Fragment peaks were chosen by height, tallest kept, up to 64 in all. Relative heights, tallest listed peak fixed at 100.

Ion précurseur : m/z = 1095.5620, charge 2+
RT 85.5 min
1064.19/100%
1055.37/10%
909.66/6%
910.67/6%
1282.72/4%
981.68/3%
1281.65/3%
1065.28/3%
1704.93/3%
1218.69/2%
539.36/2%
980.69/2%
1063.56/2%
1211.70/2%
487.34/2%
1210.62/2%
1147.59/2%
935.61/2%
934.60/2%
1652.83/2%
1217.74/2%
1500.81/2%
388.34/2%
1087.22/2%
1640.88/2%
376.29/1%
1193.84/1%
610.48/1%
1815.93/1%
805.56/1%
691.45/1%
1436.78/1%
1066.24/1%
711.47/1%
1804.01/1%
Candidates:
1. (+229.16)-SAVGFNEM(+15.99)EAPTTAYK(+229.16) - firm
Elemental formula: C91[13C]8H154N20[15N]2O31S | Monoisotopic mass: 2189.1080 Da | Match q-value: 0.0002 | Protein's organism: Homo sapiens
Explained peaks:
1064.19/100% <?>
1055.37/10% <?>
909.66/6% <y(6)>
910.67/6% <?>
1282.72/4% <?>
981.68/3% <?>
1281.65/3% <b(10)>
1065.28/3% <?>
1704.93/3% <?>
1218.69/2% <?>
539.36/2% <y(2)>
980.69/2% <y(7)>
1063.56/2% <b(8)-H2O>
1211.70/2% <?>
487.34/2% <b(3)>
1210.62/2% <b(9)>
1147.59/2% <?>
935.61/2% <?>
934.60/2% <b(7)>
1652.83/2% <?>
1217.74/2% <?>
1500.81/2% <?>
388.34/2% <b(2)>
1087.22/2% <?>
1640.88/2% <?>
376.29/1% <?>
1193.84/1% <?>
610.48/1% <y(3)>
1815.93/1% <?>
805.56/1% <b(6)>
691.45/1% <b(5)>
1436.78/1% <?>
1066.24/1% <?>
711.47/1% <y(4)>
1804.01/1% <?>

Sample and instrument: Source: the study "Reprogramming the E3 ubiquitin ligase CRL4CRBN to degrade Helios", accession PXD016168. This sample is of Homo sapiens origin. The sample: run type: fraction series; strain: Jurkat; material: cells; health: T-cell acute lymphoblastic leukemia cell line; time: 4 hours; tmt channels: vehicle (DMSO) x3, ALV1 1 µM, ALV2 1 µM; fraction: 18. The protease used was trypsin. The instrument was Orbitrap Fusion Lumos, and the fragmentation method was CID. Fragments were measured at unit resolution, so match them within 0.5 m/z.